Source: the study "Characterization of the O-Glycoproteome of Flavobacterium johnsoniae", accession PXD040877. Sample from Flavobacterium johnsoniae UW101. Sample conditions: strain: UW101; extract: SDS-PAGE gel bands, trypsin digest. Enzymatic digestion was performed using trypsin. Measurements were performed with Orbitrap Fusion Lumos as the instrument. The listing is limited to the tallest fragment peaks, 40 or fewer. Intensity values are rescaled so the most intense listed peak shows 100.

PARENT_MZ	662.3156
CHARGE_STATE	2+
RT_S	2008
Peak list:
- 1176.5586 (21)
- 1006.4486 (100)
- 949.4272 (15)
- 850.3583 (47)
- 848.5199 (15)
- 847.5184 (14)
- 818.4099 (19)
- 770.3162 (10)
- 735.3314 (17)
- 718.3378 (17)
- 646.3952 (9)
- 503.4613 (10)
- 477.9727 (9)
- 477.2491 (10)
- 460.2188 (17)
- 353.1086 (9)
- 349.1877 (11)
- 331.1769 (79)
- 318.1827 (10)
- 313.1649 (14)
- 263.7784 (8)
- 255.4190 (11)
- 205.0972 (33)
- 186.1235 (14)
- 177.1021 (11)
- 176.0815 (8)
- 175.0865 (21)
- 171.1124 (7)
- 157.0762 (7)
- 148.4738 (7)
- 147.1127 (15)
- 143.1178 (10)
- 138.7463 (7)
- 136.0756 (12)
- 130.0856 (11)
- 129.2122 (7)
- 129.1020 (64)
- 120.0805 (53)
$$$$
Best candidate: FGIGVDEEQW[Oxidation]K, probability 0.90
Molecular formula: C60H86N14O20 | Cleavages seen: 10 of 10 | Taxon: Flavobacterium johnsoniae
Identified fragments:
- imm(F), 120.0805
- y1-H2O, 129.1020
- y1-NH3, 130.0856
- int(GI-CO), 143.1178
- y1, 147.1127
- int(GI), 171.1124
- a2, 177.1021
- b2, 205.0972
- b3, 318.1827
- y2-H2O, 331.1769
- y2, 349.1877
- y3-NH3, 460.2188
- y3, 477.2491
- b7, 718.3378
- y5, 735.3314
- y6, 850.3583
- y7, 949.4272
- y8, 1006.4486
- y10, 1176.5586